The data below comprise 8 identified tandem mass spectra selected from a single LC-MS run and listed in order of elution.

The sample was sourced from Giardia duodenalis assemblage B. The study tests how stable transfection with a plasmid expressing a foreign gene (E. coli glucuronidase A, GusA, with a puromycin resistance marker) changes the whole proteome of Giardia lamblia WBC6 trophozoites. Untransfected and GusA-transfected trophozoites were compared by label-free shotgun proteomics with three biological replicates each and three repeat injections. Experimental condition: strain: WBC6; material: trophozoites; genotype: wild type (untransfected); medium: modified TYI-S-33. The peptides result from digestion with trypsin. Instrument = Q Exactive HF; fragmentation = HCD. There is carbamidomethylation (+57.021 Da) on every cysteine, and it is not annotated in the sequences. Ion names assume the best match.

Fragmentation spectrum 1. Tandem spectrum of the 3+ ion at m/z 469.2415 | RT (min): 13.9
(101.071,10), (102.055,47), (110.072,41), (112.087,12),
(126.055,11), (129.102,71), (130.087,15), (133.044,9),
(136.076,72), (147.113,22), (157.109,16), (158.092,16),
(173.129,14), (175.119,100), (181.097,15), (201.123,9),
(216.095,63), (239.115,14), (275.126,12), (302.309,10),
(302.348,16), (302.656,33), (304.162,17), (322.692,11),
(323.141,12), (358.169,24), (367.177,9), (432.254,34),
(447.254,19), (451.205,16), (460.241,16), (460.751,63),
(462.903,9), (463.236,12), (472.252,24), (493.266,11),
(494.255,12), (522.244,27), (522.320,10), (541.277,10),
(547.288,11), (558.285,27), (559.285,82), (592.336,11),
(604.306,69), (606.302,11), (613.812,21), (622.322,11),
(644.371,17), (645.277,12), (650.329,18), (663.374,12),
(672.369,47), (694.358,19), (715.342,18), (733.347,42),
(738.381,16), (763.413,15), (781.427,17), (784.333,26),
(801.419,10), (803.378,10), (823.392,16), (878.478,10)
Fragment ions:
175.119	y1 +R
304.162	y2 +E
432.254	y3 +K
547.288	y4 +D
604.306	y5 +G
302.656	y5++
733.347	y6 +E
367.177	y6++
472.252	b4
559.285	b5 +S
672.369	b6 +L
801.419	b7 +E
157.109	y1-H2O
158.092	y1-NH3
715.342	y6-H2O
358.169	y6-H2O++
541.277	b5-H2O
644.371	a6
462.903	precursor-H2O+++
463.236	precursor-NH3+++
102.055	imm. E
112.087	imm. R-NH3
Sequence: LRSDSLEGDKER isolated at M+1
Estimated confidence: confident
Cleavages seen: 8 of 11

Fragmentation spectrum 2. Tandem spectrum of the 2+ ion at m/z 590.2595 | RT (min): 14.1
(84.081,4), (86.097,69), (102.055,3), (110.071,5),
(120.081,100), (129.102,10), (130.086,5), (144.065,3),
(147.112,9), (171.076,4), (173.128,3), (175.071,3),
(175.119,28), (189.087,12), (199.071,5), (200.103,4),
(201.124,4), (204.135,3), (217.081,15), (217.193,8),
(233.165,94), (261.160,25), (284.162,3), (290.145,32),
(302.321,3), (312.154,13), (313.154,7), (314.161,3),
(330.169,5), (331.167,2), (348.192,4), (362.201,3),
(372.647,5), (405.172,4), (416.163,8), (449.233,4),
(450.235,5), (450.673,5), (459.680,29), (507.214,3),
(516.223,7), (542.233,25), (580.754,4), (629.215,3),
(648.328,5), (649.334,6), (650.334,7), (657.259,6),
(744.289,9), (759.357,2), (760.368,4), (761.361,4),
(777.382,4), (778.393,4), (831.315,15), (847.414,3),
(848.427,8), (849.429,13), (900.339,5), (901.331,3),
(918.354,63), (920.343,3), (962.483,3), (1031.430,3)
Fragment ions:
175.119	y1 +R
290.145	y2 +D
405.172	y3 +D
542.233	y4 +H
657.259	y5 +D
744.289	y6 +S
372.647	y6++
831.315	y7 +S
416.163	y7++
918.354	y8 +S
459.680	y8++
1031.430	y9 +L
516.223	y9++
261.160	b2 +FL
348.192	b3 +S
900.339	y8-H2O
901.331	y8-NH3
450.673	y8-H2O++
507.214	y9-H2O++
233.165	a2
580.754	precursor-H2O++
173.128	internal-LS-CO
175.071	internal-SS
201.124	internal-LS
86.097	imm. L/I
110.071	imm. H
120.081	imm. F
Sequence: FLSSSDHDDR isolated at M+1
Estimated confidence: confident
Cleavages seen: 9 of 9

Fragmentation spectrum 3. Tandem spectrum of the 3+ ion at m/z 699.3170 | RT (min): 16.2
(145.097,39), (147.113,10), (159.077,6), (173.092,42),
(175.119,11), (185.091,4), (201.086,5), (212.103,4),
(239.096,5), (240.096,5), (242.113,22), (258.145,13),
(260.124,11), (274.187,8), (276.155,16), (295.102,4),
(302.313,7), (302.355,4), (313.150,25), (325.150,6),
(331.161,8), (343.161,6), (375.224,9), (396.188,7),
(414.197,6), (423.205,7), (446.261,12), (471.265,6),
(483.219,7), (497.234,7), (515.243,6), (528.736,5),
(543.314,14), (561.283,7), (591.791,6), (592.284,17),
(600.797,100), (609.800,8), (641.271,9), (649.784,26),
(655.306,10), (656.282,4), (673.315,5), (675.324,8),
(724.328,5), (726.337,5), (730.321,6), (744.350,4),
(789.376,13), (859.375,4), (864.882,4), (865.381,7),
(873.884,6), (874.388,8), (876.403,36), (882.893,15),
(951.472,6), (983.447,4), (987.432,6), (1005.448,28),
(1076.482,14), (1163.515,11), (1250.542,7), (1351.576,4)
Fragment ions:
147.113	y1 +K
276.155	y2 +E
375.224	y3 +V
446.261	y4 +A
561.283	y5 +D
675.324	y6 +N
789.376	y7 +N
876.403	y8 +S
1005.448	y9 +E
1076.482	y10 +A
1163.515	y11 +S
1250.542	y12 +S
882.893	y18++
173.092	b2 +TA
260.124	b3 +S
331.161	b4 +A
515.243	b6 +PS
673.315	b8 +GT
744.350	b9 +A
258.145	y2-H2O
859.375	y8-NH3
987.432	y9-H2O
873.884	y18-H2O++
874.388	y18-NH3++
242.113	b3-H2O
313.150	b4-H2O
497.234	b6-H2O
655.306	b8-H2O
726.337	b9-H2O
145.097	a2
159.077	internal-AS
185.091	internal-PS
201.086	internal-AE
343.161	internal-SAPS
414.197	internal-PSGTA
Sequence: TASAPSGTATSSAESNNDAVEK isolated at M+1
Estimated confidence: confident
Cleavages seen: 18 of 21

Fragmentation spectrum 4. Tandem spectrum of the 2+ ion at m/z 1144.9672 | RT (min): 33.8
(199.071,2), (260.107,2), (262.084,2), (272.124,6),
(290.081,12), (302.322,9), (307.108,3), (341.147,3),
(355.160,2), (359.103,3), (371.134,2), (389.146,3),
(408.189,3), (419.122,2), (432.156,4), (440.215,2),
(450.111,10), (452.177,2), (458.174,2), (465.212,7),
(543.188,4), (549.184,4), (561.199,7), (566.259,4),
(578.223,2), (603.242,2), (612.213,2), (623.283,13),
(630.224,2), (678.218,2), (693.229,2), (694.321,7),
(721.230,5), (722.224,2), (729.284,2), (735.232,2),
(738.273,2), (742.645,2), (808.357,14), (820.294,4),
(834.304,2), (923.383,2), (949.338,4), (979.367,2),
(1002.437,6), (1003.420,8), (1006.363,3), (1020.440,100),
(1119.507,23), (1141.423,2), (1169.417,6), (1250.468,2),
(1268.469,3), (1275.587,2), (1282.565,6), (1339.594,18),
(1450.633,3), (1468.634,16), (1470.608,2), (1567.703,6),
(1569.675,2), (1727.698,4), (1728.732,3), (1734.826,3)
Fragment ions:
408.189	y3 +CTK
465.212	y4 +G
566.259	y5 +T
623.283	y6 +G
694.321	y7 +A
808.357	y8 +N
923.383	y9 +D
1020.440	y10 +P
1119.507	y11 +V
1282.565	y12 +Y
1339.594	y13 +G
1468.634	y14 +E
1567.703	y15 +V
272.124	b3 +DGV
432.156	b4 +C
561.199	b5 +E
721.230	b6 +C
820.294	b7 +V
949.338	b8 +E
1006.363	b9 +G
1169.417	b10 +Y
1268.469	b11 +V
1002.437	y10-H2O
1003.420	y10-NH3
1450.633	y14-H2O
543.188	b5-H2O
1250.468	b11-H2O
693.229	a6
1141.423	a10
260.107	internal-VC
262.084	internal-CT
290.081	internal-CE
389.146	internal-VCE
450.111	internal-CEC
Sequence: DGVCECVEGYVPDNAGTGCTK isolated at M+1
Estimated confidence: confident
Cleavages seen: 16 of 20

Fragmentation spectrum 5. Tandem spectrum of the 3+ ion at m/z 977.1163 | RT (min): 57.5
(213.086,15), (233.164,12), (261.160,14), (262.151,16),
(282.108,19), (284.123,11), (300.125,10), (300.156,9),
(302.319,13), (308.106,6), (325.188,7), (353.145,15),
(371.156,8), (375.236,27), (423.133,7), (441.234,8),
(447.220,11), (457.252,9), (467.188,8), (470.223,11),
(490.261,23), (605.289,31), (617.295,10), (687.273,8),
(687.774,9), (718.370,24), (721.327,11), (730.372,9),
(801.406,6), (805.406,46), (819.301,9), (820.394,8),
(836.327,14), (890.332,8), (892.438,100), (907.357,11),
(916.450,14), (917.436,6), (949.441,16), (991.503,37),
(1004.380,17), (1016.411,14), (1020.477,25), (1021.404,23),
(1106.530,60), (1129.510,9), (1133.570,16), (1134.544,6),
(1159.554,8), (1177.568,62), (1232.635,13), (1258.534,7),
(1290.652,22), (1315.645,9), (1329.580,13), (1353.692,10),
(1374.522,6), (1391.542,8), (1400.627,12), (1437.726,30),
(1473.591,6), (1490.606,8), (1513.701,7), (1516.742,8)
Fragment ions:
262.151	y2 +SR
375.236	y3 +L
490.261	y4 +D
605.289	y5 +D
718.370	y6 +I
805.406	y7 +S
892.438	y8 +S
991.503	y9 +V
1106.530	y10 +D
1177.568	y11 +A
1290.652	y12 +L
1437.726	y13 +F
308.106	b2 +FC
423.133	b3 +D
836.327	b7
907.357	b8 +A
1021.404	b9 +N
1391.542	b13
1159.554	y11-H2O
819.301	b7-NH3
890.332	b8-NH3
1004.380	b9-NH3
1374.522	b13-NH3
1473.591	b14-NH3
213.086	internal-PD
233.164	internal-FL-CO
261.160	internal-FL
300.156	internal-LAD
371.156	internal-PDSA
447.220	internal-FLAD
470.223	internal-PDSAV
617.295	internal-PDSAVF
Sequence: FCDENGIANPDSAVFLADVSSIDDLSR isolated at M+2
Estimated confidence: confident
Cleavages seen: 18 of 26; Protein: Chromosome segregation protein SMC/ coiled-coil protein (QR46_4594, A0A132NMY2); Position in protein: 1438-1464

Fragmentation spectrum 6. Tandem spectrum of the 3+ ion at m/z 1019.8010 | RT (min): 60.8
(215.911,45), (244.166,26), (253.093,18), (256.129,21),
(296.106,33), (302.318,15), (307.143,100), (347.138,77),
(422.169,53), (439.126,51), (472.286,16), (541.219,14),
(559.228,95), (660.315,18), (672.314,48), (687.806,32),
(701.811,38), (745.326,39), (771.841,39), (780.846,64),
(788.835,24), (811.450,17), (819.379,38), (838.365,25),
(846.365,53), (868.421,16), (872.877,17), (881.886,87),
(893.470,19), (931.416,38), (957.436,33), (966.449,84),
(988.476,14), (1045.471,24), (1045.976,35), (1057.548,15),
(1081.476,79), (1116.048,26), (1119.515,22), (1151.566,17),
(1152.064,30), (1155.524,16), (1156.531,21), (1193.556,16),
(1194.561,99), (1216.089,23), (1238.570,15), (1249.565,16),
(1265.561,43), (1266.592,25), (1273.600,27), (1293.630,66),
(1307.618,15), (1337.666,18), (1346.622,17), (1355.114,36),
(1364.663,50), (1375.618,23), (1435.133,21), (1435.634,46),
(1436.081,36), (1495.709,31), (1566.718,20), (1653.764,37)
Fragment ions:
307.143	y2 +CK
422.169	y3 +D
559.228	y4 +H
672.314	y5 +L
819.379	y6 +F
966.449	y7 +F
1081.476	y8 +D
1194.561	y9 +L
1293.630	y10 +V
1364.663	y11 +A
1495.709	y12 +M
1653.764	y14 +SA
1116.048	y19++
1151.566	y20++ +A
1216.089	y21++ +E
1273.600	y22++ +D
1435.133	y24++ +CY
347.138	b3 +SVC
1265.561	b11
701.811	b12++ +H
745.326	b13++ +S
780.846	b14++ +A
846.365	b15++ +M
881.886	b16++ +A
931.416	b17++ +V
1045.471	b19++ +LD
541.219	y4-H2O
1346.622	y23-NH3++
771.841	b14-H2O++
872.877	b16-H2O++
253.093	internal-HD
439.126	internal-CYD
1045.976	b19++ iso1
1152.064	y20++ iso1
1435.634	y24++ iso1
Sequence: SVCYDEAGNRLHSAMAVLDFFLHDCK isolated at M+2
Estimated confidence: confident
Cleavages seen: 20 of 25

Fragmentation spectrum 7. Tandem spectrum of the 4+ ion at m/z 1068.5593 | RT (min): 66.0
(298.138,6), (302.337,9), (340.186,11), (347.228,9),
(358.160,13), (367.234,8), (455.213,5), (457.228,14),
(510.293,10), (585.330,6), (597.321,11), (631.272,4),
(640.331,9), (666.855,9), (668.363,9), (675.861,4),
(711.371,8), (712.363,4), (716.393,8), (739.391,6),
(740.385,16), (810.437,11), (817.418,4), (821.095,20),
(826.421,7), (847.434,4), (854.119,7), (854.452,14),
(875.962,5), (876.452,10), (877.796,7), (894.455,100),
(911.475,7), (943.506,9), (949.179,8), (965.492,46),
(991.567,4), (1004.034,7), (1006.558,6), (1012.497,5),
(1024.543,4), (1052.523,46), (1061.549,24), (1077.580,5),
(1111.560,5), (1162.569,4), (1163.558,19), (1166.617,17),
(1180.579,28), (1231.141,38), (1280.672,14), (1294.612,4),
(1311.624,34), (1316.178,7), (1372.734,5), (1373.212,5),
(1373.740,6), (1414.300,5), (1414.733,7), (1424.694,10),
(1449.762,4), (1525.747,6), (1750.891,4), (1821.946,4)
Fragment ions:
347.228	y3 +TVK
510.293	y4 +Y
597.321	y5 +S
668.363	y6 +A
894.455	y8 +PE
965.492	y9 +A
1052.523	y10 +S
1180.579	y11 +Q
1311.624	y12 +M
1424.694	y13 +L
1525.747	y14 +T
358.160	b3 +VEE
457.228	b4 +V
585.330	b5 +K
675.861	b12++
826.421	b15++ +VSD
1750.891	b16 +V
875.962	b16++
1821.946	b17 +A
911.475	b17++
1004.034	b19++ +GK
1061.549	b20++ +D
740.385	b21+++ +P
1166.617	b22++ +L
1231.141	b23++ +E
821.095	b23+++
1280.672	b24++ +V
854.119	b24+++
1316.178	b25++ +A
877.796	b25+++
1372.734	b26++ +L
949.179	b27+++ +T
876.452	y8-H2O
1162.569	y11-H2O
1163.558	y11-NH3
1294.612	y12-NH3
666.855	b12-H2O++
716.393	b13-H2O++
817.418	b15-H2O++
1414.733	b27-NH3++
298.138	internal-APE
340.186	internal-PLE
455.213	internal-DPLE
854.452	b24+++ iso1
Sequence: VEEVKPPVIEETVSDVAGKDPLEVALTLMQSAPEASYTVK isolated at M+2
Estimated confidence: confident
Cleavages seen: 25 of 39

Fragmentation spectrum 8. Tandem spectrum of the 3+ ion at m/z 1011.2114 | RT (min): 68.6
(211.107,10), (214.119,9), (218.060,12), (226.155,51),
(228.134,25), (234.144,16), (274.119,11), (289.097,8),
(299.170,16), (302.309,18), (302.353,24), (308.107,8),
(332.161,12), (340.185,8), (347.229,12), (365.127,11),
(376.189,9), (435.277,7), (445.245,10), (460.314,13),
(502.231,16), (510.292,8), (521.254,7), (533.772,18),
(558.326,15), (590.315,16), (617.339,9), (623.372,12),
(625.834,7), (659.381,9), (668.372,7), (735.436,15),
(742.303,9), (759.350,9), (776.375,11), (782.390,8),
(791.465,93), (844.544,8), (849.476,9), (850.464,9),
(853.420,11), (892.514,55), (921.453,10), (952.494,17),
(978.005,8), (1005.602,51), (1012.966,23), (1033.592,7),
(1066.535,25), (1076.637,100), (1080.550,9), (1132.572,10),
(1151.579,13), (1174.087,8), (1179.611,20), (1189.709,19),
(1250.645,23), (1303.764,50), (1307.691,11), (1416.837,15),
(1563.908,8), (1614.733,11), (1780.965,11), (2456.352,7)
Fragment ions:
234.144	y2 +SK
347.229	y3 +L
460.314	y4 +L
623.372	y5 +Y
791.465	y7 +PA
892.514	y8 +T
1005.602	y9 +L
1076.637	y10 +A
1189.709	y11 +I
1303.764	y12 +N
1416.837	y13 +I
1563.908	y14 +F
1780.965	y16 +GC
218.060	b2 +GC
782.390	b7
853.420	b8 +A
952.494	b9 +V
1066.535	b10 +N
533.772	b10++
1179.611	b11 +I
590.315	b11++
1250.645	b12 +A
625.834	b12++
1307.691	b13 +G
921.453	b17++
978.005	b18++ +I
214.119	internal-VN
226.155	internal-PK
228.134	internal-NI
289.097	internal-AGC
299.170	internal-NIA
308.107	internal-CF
332.161	internal-PAY
340.185	internal-PIE
365.127	internal-GCF
445.245	internal-PAYL
510.292	internal-PIEAV
558.326	internal-PAYLL
Sequence: GCPKPIEAVNIAGCFINIALTPAYLLSK isolated at M+1
Estimated confidence: confident
Cleavages seen: 20 of 27